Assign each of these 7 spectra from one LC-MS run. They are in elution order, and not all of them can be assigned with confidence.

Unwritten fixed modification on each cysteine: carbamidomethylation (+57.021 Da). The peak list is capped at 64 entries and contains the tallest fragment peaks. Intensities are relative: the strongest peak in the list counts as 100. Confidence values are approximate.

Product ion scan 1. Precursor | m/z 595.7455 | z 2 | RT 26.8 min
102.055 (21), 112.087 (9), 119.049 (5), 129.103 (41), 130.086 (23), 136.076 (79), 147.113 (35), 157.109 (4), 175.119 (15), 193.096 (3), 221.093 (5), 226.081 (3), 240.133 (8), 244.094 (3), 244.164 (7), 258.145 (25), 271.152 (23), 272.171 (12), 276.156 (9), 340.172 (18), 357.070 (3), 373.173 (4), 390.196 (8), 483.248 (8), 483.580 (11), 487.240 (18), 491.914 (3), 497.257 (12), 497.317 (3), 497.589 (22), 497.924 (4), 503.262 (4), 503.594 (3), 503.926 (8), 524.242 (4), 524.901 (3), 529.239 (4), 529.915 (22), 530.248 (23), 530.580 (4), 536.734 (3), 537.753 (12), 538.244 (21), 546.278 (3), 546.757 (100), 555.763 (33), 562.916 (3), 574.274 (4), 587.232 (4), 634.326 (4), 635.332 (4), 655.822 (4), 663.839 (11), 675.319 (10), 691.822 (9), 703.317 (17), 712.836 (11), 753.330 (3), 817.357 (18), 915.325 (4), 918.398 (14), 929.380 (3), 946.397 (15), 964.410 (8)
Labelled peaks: 147.11 -> y1 +K; 276.16 -> y2 +E; 390.20 -> y3 +N; 753.33 -> y6 +FSE; 271.15 -> b2 +RN; 915.33 -> b7; 129.10 -> y1-H2O; 130.09 -> y1-NH3; 258.15 -> y2-H2O; 373.17 -> y3-NH3; 340.17 -> b3-H3PO4; 487.24 -> b4-H3PO4; 574.27 -> b5-H3PO4; 703.32 -> b6-H3PO4; 817.36 -> b7-H3PO4; 946.40 -> b8-H3PO4; 546.76 -> parent-H3PO4^2+; 587.23 -> parent-NH3^2+; 102.06 -> immonium E; 112.09 -> immonium R-NH3
Candidates, best first:
1. RNS[+79.9663]FSENEK (very high)
Molecular formula: C45H72N15O21P | Calculated monoisotopic mass: 1189.4765 Da | Precursor mass error: -0.0 ppm | Share of listed intensity explained: 47% | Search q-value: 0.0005 | Measured neutral mass: 1189.476 Da | Residues the ladder does not order: R1-N2, F4-E6

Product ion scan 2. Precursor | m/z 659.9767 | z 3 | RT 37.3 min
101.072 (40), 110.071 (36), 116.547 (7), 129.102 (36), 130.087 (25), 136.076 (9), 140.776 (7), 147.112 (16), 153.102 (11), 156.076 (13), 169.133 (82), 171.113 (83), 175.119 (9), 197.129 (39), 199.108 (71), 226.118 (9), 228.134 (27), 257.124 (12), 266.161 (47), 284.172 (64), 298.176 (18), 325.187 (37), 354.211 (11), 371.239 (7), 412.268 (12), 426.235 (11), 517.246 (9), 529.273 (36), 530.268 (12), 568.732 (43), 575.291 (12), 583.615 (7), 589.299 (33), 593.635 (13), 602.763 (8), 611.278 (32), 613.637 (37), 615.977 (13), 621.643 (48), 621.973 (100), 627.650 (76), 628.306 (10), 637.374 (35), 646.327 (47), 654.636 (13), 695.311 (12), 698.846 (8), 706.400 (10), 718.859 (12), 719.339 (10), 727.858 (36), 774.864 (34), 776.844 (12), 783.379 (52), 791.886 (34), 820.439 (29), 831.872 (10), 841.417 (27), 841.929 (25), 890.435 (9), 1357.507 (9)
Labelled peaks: 147.11 -> y1 +K; 284.17 -> y2 +H; 412.27 -> y3 +K; 637.37 -> y5 +PQ; 695.31 -> y11^2+; 776.84 -> y12^2+ +Y; 199.11 -> b2 +TP; 298.18 -> b3 +V; 426.24 -> b4 +Q; 589.30 -> b5 +Y; 129.10 -> y1-H2O; 130.09 -> y1-NH3; 266.16 -> y2-H2O; 706.40 -> y6-H3PO4; 820.44 -> y7-H3PO4; 646.33 -> y11-H3PO4^2+; 727.86 -> y12-H3PO4^2+; 791.89 -> y13-H3PO4^2+; 831.87 -> y13-H2O^2+; 841.42 -> y14-H3PO4^2+; 171.11 -> a2; 325.19 -> internal PVQ; 354.21 -> internal PQK; 101.07 -> immonium Q; 110.07 -> immonium H; 136.08 -> immonium Y
Candidates, best first:
1. TPVQYSQQQNS[+79.9663]PQKHK (very high)
Molecular formula: C81H129N26O30P | Calculated monoisotopic mass: 1976.9106 Da | Precursor mass error: -1.2 ppm | Share of listed intensity explained: 49% | Measured neutral mass: 1976.908 Da | Residues the ladder does not order: T1-P2, S6-S11, P12-Q13

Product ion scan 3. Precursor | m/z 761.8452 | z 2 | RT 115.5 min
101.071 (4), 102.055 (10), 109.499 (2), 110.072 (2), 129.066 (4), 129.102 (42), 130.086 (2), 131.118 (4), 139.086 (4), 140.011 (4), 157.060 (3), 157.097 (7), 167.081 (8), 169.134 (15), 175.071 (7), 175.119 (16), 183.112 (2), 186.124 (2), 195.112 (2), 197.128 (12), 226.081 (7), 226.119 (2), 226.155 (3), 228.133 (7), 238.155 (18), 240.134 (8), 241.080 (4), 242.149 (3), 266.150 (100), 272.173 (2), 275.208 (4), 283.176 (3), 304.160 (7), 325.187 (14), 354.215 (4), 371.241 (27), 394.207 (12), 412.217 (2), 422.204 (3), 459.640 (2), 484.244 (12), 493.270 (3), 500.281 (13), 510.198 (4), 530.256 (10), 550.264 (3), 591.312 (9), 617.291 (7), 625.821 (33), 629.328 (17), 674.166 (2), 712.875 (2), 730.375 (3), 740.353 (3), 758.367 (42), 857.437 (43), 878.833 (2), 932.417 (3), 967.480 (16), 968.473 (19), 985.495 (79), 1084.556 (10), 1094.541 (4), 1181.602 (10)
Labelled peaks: 175.12 -> y1 +R; 371.24 -> y3 +PV; 500.28 -> y4 +E; 629.33 -> y5 +E; 758.37 -> y6 +E; 857.44 -> y7 +V; 985.50 -> y8 +Q; 1084.56 -> y9 +V; 591.31 -> y10^2+ +P; 175.07 -> b2 +SS; 354.22 -> y3-NH3; 740.35 -> y6-H2O; 967.48 -> y8-H2O; 968.47 -> y8-NH3; 484.24 -> y8-H2O^2+; 625.82 -> y11-H3PO4^2+; 157.06 -> b2-H2O; 169.13 -> internal PV-CO; 197.13 -> internal PV; 228.13 -> internal VQ; 325.19 -> internal PVQ; 101.07 -> immonium Q; 102.06 -> immonium E
Candidates, best first:
1. SSS[+79.9663]PVQVEEEPVR (very high)
Molecular formula: C60H100N17O27P | Calculated monoisotopic mass: 1521.6712 Da | Precursor mass error: +3.0 ppm | Share of listed intensity explained: 56% | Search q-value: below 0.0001 | Measured neutral mass: 1521.676 Da | Residues the ladder does not order: P11-V12

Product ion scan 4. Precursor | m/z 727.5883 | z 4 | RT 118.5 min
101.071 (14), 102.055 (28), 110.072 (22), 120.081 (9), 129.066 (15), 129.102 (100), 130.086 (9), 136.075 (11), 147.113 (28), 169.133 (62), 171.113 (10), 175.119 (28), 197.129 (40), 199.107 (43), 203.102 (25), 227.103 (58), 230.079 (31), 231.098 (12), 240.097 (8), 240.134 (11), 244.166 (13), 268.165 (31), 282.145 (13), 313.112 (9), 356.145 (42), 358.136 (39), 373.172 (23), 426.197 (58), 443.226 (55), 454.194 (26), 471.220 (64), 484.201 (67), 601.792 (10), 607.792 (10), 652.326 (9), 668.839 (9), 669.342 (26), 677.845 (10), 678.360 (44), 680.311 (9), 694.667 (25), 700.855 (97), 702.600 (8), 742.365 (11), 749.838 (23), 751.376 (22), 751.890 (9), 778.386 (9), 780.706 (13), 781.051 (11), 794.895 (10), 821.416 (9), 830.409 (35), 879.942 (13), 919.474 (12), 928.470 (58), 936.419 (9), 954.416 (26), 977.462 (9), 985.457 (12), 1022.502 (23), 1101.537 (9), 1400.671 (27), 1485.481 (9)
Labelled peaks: 147.11 -> y1 +K; 749.84 -> y13^2+; 977.46 -> y18^2+; 694.67 -> y19^3+ +Q; 129.07 -> b2 +AG; 358.14 -> b4 +DN; 471.22 -> b5 +I; 954.42 -> b9; 129.10 -> y1-H2O; 130.09 -> y1-NH3; 652.33 -> y12-H3PO4^2+; 700.86 -> y13-H3PO4^2+; 751.38 -> y14-H3PO4^2+; 794.90 -> y15-H3PO4^2+; 830.41 -> y16-H3PO4^2+; 879.94 -> y17-H3PO4^2+; 928.47 -> y18-H3PO4^2+; 454.19 -> b5-NH3; 101.07 -> a2; 443.23 -> a5; 268.17 -> internal PVA; 356.15 -> internal PEE; 484.20 -> internal PEEQ; 102.06 -> immonium E
Candidates, best first:
1. AGDNIPEEQPVASTPTTVS[+79.9663]DGENKKDK (very low)
2. AGDNIPEEQPVASTPT[+79.9663]TVSDGENKKDK (very low)
3. AGDNIPEEQPVASTPTT[+79.9663]VSDGENKKDK (very low)
Measured neutral mass: 2906.324 Da

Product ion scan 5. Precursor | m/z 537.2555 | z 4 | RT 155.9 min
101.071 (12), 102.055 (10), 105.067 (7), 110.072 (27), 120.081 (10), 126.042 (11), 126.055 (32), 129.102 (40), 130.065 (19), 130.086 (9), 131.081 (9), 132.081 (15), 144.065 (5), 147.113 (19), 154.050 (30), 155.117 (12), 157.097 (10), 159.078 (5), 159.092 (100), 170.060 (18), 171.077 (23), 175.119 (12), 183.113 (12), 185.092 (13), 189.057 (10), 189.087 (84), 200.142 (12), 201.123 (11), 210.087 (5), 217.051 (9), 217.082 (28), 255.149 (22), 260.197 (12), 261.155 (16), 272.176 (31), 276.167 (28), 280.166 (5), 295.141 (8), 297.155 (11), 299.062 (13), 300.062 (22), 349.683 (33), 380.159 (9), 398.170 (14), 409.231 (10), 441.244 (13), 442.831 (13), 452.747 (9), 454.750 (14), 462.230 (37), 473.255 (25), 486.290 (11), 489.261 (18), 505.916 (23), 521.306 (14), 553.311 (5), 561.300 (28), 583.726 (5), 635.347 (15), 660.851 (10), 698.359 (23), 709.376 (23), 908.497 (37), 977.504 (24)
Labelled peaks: 175.12 -> y1 +R; 276.17 -> y2 +T; 462.23 -> y4 +GE; 561.30 -> y5 +V; 698.36 -> y6 +H; 349.68 -> y6^2+; 908.50 -> y8 +PL; 454.75 -> y8^2+; 505.92 -> y13^3+; 217.08 -> b2 +SE; 489.26 -> y9-H3PO4^2+; 553.31 -> y10-H3PO4^2+; 660.85 -> y12-H3PO4^2+; 709.38 -> y13-H3PO4^2+; 189.09 -> a2; 129.10 -> internal VG-CO; 157.10 -> internal VG; 185.09 -> internal PS; 441.24 -> internal PSQK; 101.07 -> immonium Q; 102.06 -> immonium E; 110.07 -> immonium H; 159.09 -> immonium W
Candidates, best first:
1. SEWLDPSQKS[+79.9663]PLHVGETR (very high)
Molecular formula: C90H141N26O33P | Calculated monoisotopic mass: 2144.9892 Da | Precursor mass error: +1.7 ppm | Share of listed intensity explained: 52% | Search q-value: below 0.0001 | Measured neutral mass: 2144.993 Da | Residues the ladder does not order: S1-E2, W3-D5, P6-S10, P11-L12, G15-E16

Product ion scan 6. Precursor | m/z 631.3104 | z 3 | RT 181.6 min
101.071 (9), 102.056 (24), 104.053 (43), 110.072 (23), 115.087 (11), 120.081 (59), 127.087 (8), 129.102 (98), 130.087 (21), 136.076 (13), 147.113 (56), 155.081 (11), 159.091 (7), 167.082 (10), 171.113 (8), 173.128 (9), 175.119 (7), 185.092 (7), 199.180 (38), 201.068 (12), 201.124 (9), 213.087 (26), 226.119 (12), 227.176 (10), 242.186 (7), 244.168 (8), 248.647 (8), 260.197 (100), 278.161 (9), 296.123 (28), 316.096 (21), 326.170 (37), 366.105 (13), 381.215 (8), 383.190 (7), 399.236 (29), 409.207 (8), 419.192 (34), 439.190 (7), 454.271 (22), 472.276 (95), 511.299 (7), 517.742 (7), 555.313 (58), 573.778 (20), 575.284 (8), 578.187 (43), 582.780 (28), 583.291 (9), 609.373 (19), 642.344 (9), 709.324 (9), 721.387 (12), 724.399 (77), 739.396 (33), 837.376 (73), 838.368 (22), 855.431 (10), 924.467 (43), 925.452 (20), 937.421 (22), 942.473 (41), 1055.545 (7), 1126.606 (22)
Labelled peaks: 147.11 -> y1 +K; 260.20 -> y2 +I; 472.28 -> y4 +PD; 837.38 -> y7 +PST[+79.9663]; 419.19 -> y7^2+; 399.24 -> b5; 248.65 -> b6^2+ +P; 609.37 -> b7 +L; 724.40 -> b8 +D; 855.43 -> b9 +M; 942.47 -> b10 +S; 1055.55 -> b11 +L; 129.10 -> y1-H2O; 130.09 -> y1-NH3; 242.19 -> y2-H2O; 454.27 -> y4-H2O; 555.31 -> y5-H3PO4; 278.16 -> y5-H3PO4^2+; 642.34 -> y6-H3PO4; 739.40 -> y7-H3PO4; 127.09 -> b3-H2O^2+; 924.47 -> b10-H2O; 925.45 -> b10-NH3; 155.08 -> internal GP; 167.08 -> internal PS-H2O; 173.13 -> internal SL-CO; 185.09 -> internal PS; 201.12 -> internal SL; 213.09 -> internal PD; 226.12 -> internal AGP; 326.17 -> internal PLD; 366.11 -> internal PST[+79.9663]; 383.19 -> internal GPLD; 578.19 -> internal PST[+79.9663]PD; 104.05 -> immonium M
Candidates, best first:
1. KAAAGPLDMSLPST[+79.9663]PDIK (high)
Molecular formula: C79H135N20O29PS | Calculated monoisotopic mass: 1890.9162 Da | Precursor mass error: -3.6 ppm | Share of listed intensity explained: 70% | Measured neutral mass: 1890.909 Da | Residues the ladder does not order: K1-G5, P12-T14, P15-D16

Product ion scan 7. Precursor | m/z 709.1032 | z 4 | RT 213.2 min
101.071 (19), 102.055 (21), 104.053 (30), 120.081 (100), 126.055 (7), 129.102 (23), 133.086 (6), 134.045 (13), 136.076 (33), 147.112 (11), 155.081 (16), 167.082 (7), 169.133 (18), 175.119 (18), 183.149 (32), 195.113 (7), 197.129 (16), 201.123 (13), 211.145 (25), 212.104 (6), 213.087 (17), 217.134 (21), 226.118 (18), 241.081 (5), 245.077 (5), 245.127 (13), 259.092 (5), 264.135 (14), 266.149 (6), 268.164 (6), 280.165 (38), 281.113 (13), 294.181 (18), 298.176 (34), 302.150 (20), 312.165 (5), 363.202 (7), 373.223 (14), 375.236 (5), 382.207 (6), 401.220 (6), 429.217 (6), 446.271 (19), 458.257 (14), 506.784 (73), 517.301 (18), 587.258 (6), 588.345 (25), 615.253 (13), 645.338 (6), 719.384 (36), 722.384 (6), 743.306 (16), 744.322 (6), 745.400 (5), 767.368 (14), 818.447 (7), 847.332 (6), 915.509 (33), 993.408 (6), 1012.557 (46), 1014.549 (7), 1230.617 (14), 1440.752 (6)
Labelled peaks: 175.12 -> y1 +R; 375.24 -> y3 +LS; 446.27 -> y4 +A; 517.30 -> y5 +A; 588.35 -> y6 +A; 719.38 -> y7 +M; 818.45 -> y8 +V; 915.51 -> y9 +P; 458.26 -> y9^2+; 1012.56 -> y10 +P; 506.78 -> y10^2+; 1230.62 -> y12 +SM; 1440.75 -> y14 +PL; 993.41 -> b9; 245.13 -> y2-NH3; 401.22 -> y8-NH3^2+; 767.37 -> b8-H3PO4; 847.33 -> b8-H2O; 155.08 -> internal PG; 169.13 -> internal VP-CO; 183.15 -> internal PL-CO; 195.11 -> internal PP; 197.13 -> internal VP; 201.12 -> internal LS; 211.15 -> internal PL; 226.12 -> internal QP; 280.17 -> internal PLS-H2O; 294.18 -> internal PPV; 298.18 -> internal PLS; 302.15 -> internal PFG; 382.21 -> internal PGVQ; 429.22 -> internal PLSM; 615.25 -> internal PPS[+79.9663]PGV; 101.07 -> immonium Q; 104.05 -> immonium M; 120.08 -> immonium F; 136.08 -> immonium Y
Candidates, best first:
1. YSPPS[+79.9663]PGVQPFGVPLSMPPVMAAALSR (low)
2. YS[+79.9663]PPSPGVQPFGVPLSMPPVMAAALSR (low)
Measured neutral mass: 2832.384 Da

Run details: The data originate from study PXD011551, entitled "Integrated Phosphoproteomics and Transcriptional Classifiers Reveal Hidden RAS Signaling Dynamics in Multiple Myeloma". Sample source (organism): Homo sapiens. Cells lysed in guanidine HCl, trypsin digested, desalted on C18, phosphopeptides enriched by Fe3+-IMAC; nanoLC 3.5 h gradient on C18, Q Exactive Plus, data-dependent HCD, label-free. Proteolytic enzyme: trypsin. Fragmentation was carried out by HCD, with Q Exactive Plus as the instrument.